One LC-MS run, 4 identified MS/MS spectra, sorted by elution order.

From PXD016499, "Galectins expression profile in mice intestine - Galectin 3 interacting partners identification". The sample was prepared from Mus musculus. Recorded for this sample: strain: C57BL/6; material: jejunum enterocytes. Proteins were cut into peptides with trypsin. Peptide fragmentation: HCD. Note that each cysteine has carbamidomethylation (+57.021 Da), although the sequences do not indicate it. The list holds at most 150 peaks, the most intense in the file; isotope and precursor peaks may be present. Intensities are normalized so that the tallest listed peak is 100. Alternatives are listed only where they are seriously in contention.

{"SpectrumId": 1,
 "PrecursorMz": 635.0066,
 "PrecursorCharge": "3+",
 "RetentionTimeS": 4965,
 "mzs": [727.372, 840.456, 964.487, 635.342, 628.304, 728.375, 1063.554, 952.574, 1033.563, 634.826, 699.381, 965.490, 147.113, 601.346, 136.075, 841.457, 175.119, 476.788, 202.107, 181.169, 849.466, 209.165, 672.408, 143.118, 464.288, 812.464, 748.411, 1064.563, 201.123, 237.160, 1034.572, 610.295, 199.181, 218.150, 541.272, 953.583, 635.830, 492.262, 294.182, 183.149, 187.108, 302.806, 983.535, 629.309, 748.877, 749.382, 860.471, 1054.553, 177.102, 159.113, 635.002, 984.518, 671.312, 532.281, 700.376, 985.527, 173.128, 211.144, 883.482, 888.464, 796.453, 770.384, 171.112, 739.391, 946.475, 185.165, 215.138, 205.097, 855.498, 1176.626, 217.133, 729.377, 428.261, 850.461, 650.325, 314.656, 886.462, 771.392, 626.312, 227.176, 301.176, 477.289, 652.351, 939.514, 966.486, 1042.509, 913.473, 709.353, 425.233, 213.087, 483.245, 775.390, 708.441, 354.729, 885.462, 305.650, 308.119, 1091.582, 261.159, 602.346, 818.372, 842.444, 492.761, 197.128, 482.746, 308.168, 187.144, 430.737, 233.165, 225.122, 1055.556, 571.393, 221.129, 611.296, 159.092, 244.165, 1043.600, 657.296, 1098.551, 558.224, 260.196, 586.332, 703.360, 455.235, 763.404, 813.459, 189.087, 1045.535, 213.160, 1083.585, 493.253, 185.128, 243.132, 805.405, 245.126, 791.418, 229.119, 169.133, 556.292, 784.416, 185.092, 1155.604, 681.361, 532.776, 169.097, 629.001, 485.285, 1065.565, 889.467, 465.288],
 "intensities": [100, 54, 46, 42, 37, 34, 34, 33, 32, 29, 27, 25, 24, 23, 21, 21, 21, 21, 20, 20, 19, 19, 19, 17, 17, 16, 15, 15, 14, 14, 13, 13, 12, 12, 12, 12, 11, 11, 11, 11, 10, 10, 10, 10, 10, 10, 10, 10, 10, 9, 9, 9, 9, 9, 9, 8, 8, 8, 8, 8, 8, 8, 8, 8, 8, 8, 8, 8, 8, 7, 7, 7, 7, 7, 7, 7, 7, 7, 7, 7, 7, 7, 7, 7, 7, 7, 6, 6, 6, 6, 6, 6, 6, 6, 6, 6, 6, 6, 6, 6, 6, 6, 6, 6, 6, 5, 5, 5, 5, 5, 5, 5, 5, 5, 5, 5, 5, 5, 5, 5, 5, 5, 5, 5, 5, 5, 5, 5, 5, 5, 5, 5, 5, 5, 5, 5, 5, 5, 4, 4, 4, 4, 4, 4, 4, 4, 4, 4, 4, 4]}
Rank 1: (ac)-LRNDSVIVDTFHGLFK (85%)
Mass error: -1.0 ppm
Explained intensity: 48%
Taxon: Mus musculus
Peak labels: 143.118 [internal GL-CO], 147.113 [y(1)], 159.113 [internal SV-CO], 169.097 [internal SV-H2O], 171.112 [internal GL], 185.165 [internal VI-CO], 187.108 [internal SV], 213.160 [internal VI], 233.165 [internal LF-CO], 261.159 [internal LF], 294.182 [y(2)], 301.176 [y(5)^2], 305.650 [b(5)-H2O^2], 314.656 [b(5)^2], 425.233 [y(7)^2], 464.288 [y(4)], 465.288 [y(4) isotope], 482.746 [y(8)^2], 483.245 [y(8)^2 isotope], 532.281 [y(9)^2], 541.272 [b(4)], 601.346 [y(5)], 602.346 [y(5) isotope], 610.295 [b(5)-H2O], 611.296 [b(5)-H2O isotope], 628.304 [b(5)], 629.001 [parent-H2O^3], 629.309 [b(5) isotope], 635.002 [parent^3], 699.381 [a(6)], 709.353 [b(6)-H2O], 727.372 [b(6)], 728.375 [b(6) isotope], 729.377 [b(6) 2nd isotope], 739.391 [y(13)^2], 748.411 [y(6)], 748.877 [b(13)^2], 749.382 [b(13)^2 isotope], 812.464 [a(7)], 840.456 [b(7)], 841.457 [b(7) isotope], 849.466 [y(7)], 939.514 [b(8)], 946.475 [y(8)-H2O], 964.487 [y(8)], 965.490 [y(8) isotope], 966.486 [y(8) 2nd isotope], 1045.535 [y(9)-H2O], 1054.553 [b(9)], 1055.556 [b(9) isotope], 1063.554 [y(9)], 1064.563 [y(9) isotope], 1065.565 [y(9) 2nd isotope], 1155.604 [b(10)], 1176.626 [y(10)]

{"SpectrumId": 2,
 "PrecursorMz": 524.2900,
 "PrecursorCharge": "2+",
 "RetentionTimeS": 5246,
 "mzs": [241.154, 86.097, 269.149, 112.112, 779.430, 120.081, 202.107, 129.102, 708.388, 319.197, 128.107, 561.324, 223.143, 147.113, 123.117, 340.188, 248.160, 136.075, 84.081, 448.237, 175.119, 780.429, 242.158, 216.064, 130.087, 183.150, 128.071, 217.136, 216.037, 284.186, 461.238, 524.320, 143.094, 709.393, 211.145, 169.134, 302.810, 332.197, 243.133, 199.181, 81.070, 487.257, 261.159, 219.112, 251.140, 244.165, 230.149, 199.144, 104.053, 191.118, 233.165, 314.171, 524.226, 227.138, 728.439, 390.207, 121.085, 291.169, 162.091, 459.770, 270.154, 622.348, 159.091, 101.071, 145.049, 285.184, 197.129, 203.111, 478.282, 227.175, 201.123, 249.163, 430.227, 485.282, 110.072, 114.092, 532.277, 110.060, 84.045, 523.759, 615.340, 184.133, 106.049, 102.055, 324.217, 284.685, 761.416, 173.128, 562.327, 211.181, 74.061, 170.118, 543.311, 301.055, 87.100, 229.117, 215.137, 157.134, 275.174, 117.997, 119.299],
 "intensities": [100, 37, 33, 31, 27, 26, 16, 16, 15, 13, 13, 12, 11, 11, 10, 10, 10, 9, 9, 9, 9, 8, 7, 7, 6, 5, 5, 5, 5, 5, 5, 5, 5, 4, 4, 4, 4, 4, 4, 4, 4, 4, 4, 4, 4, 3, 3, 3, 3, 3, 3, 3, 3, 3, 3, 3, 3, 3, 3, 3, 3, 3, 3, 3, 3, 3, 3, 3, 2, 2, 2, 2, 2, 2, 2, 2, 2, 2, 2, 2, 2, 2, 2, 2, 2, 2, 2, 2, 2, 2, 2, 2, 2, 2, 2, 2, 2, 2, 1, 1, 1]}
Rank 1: (+26)-ELAFLEATK (85%)
Mass error: +0.6 ppm
Explained intensity: 63%
Peak labels: 74.061 [imm. T], 84.045 [imm. E-H2O], 84.081 [imm. K-NH3], 86.097 [imm. L/I], 87.100 [imm. L/I isotope], 102.055 [imm. E], 120.081 [imm. F], 121.085 [imm. F isotope], 128.071 [a(1)], 129.102 [y(1)-H2O], 130.087 [y(1)-NH3], 147.113 [y(1)], 191.118 [internal AF-CO], 215.137 [internal LE-CO], 219.112 [internal AF], 230.149 [y(2)-H2O], 233.165 [internal FL-CO], 241.154 [a(2)], 242.158 [a(2) isotope], 243.133 [internal LE], 248.160 [y(2)], 249.163 [y(2) isotope], 251.140 [b(2)-H2O], 261.159 [internal FL], 269.149 [b(2)], 270.154 [b(2) isotope], 314.171 [internal LEA], 319.197 [y(3)], 332.197 [internal LAF], 340.188 [b(3)], 430.227 [y(4)-H2O], 448.237 [y(4)], 461.238 [internal AFLE], 487.257 [b(4)], 543.311 [y(5)-H2O], 561.324 [y(5)], 562.327 [y(5) isotope], 708.388 [y(6)], 709.393 [y(6) isotope], 761.416 [y(7)-H2O], 779.430 [y(7)], 780.429 [y(7) isotope]

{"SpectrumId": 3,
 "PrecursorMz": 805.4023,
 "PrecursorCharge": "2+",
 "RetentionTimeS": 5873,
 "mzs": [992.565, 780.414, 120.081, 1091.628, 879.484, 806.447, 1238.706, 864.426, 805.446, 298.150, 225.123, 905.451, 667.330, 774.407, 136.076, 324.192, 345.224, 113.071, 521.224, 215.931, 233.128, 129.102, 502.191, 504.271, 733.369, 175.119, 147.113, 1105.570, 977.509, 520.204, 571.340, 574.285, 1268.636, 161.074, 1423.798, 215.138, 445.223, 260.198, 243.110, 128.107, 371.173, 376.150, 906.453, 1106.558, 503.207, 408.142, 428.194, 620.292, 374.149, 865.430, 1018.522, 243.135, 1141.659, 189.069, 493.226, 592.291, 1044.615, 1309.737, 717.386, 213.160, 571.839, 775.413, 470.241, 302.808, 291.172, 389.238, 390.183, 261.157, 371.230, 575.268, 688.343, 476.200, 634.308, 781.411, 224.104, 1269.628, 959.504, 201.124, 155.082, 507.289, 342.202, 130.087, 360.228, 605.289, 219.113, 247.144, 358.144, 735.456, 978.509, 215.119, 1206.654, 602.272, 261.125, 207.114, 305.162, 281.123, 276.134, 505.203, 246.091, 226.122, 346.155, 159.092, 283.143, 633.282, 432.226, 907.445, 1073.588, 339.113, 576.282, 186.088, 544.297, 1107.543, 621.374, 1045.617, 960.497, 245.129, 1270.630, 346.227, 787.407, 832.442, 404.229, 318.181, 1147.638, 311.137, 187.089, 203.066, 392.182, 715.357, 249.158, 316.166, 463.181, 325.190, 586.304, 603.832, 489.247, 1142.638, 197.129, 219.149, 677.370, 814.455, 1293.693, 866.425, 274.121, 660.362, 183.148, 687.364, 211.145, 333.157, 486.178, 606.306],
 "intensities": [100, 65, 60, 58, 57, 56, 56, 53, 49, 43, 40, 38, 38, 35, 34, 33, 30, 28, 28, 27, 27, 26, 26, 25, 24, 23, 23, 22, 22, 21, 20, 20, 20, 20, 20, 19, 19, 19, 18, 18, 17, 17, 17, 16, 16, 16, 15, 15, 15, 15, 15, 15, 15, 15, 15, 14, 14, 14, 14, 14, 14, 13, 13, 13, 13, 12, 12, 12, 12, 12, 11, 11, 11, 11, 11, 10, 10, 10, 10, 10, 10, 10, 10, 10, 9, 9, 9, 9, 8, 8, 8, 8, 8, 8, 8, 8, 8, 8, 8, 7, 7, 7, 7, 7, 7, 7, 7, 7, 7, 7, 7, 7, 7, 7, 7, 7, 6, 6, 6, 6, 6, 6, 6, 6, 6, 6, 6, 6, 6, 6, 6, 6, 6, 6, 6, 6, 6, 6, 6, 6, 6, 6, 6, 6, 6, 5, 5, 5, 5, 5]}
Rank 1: (ac)-AFDSGIIPMEFVNK (85%)
Mass error: +2.6 ppm
Explained intensity: 18%
Taxon: Mus musculus
Peak labels: 120.081 [imm. F], 129.102 [y(1)-H2O], 130.087 [y(1)-NH3], 147.113 [y(1)], 233.128 [a(2)], 243.110 [b(2)-H2O], 261.125 [b(2)], 261.157 [y(2)], 358.144 [b(3)-H2O], 360.228 [y(3)], 376.150 [b(3)], 463.181 [b(4)], 502.191 [b(5)-H2O], 507.289 [y(4)], 520.204 [b(5)], 605.289 [a(6)], 633.282 [b(6)], 864.426 [y(7)], 865.430 [y(7) isotope], 959.504 [y(8)-H2O], 977.509 [y(8)], 978.509 [y(8) isotope], 1073.588 [y(9)-NH3], 1147.638 [y(10)]

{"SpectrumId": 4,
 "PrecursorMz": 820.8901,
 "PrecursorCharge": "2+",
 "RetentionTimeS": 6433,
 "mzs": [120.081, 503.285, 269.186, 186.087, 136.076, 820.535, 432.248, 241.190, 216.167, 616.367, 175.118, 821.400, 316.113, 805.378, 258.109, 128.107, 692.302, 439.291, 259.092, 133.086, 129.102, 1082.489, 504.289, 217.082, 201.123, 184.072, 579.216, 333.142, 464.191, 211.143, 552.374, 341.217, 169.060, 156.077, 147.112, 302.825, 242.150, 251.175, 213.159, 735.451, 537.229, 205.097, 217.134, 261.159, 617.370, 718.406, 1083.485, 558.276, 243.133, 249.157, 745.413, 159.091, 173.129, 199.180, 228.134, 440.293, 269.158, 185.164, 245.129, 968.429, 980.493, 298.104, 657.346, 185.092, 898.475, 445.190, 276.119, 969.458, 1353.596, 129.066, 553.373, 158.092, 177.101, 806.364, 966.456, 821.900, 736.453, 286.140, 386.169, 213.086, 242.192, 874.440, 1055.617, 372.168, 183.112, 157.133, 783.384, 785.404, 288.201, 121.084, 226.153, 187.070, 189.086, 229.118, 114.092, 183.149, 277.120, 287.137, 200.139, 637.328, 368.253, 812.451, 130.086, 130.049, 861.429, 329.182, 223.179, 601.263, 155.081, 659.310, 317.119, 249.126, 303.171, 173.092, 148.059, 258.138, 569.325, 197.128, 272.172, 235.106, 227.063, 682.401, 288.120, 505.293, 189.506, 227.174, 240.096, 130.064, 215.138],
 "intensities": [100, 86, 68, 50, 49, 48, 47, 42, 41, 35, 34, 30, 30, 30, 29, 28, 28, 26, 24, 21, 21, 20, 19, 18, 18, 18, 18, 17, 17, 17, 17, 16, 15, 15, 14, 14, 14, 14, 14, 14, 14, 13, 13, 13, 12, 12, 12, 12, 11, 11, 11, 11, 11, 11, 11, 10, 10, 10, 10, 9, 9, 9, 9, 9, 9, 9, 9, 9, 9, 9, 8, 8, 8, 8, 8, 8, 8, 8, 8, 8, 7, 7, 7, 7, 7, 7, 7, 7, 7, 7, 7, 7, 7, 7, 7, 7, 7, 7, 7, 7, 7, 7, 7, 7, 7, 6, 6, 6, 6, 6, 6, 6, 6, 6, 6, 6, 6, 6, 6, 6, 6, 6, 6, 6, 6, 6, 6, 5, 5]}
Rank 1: (ac)-LLYAIEETEGFGQE (90%)
Mass error: +2.4 ppm
Explained intensity: 36%
Taxon: Mus musculus
Peak labels: 120.081 [imm. F], 121.084 [imm. F isotope], 128.107 [a(1)], 130.049 [y(1)-H2O], 136.076 [imm. Y], 148.059 [y(1)], 241.190 [a(2)], 242.192 [a(2) isotope], 251.175 [b(2)-H2O], 258.109 [y(2)-H2O], 259.092 [y(2)-NH3], 269.186 [b(2)], 276.119 [y(2)], 288.120 [internal TEG], 316.113 [y(3)-NH3], 317.119 [y(3)-NH3 isotope], 333.142 [y(3)], 432.248 [b(3)], 503.285 [b(4)], 504.289 [b(4) isotope], 505.293 [b(4) 2nd isotope], 537.229 [y(5)], 616.367 [b(5)], 617.370 [b(5) isotope], 745.413 [b(6)]